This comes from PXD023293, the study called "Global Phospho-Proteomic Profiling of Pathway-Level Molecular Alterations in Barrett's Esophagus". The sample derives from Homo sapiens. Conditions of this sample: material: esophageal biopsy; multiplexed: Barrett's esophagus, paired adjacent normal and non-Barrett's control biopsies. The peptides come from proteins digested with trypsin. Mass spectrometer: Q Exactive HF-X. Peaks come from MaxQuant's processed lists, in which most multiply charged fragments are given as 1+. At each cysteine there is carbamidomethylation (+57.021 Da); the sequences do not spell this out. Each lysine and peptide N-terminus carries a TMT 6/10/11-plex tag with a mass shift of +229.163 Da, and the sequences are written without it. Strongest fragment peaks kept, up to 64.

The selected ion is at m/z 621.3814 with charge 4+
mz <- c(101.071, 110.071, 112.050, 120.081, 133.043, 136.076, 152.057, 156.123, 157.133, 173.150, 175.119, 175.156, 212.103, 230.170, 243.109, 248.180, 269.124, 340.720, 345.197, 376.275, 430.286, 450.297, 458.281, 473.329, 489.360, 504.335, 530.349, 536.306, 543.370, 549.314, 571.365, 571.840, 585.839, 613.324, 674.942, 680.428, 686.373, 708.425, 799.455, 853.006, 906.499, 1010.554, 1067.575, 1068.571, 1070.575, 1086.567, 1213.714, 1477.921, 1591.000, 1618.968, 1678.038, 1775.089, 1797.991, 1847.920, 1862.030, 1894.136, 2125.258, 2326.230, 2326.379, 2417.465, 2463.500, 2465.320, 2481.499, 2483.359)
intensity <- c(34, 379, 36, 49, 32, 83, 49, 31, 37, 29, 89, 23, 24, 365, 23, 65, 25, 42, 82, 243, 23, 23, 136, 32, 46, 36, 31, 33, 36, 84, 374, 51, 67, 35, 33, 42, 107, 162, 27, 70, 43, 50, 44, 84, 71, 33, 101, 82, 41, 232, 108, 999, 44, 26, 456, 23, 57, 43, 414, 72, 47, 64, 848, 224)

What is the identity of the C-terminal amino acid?
Lysine (K)

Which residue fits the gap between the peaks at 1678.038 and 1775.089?
A difference of 97.051 is observed; it matches proline (P), residue mass 97.053.

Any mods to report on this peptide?
Nope.

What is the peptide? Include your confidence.
DLLHPSLEEEKKK
Reliability: 0.99

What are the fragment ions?
m/z 376.28: y(1)
m/z 674.94: y(5)++
m/z 450.30: y(5)+++
m/z 1477.92: y(6)
m/z 1591.00: y(7)
m/z 1678.04: y(8)
m/z 1775.09: y(9)
m/z 345.20: b(1)
m/z 458.28: b(2)
m/z 571.37: b(3)
m/z 708.43: b(4)
m/z 1894.14: y(10)-H2O
m/z 430.29: a(2)
m/z 543.37: a(3)
m/z 680.43: a(4)
m/z 110.07: Imm-H
m/z 230.17: intact tag

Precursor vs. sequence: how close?
Theoretical m/z = 621.3817, thus error = -0.5 ppm.

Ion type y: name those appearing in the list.
y1, y5, y6, y7, y8 and y9.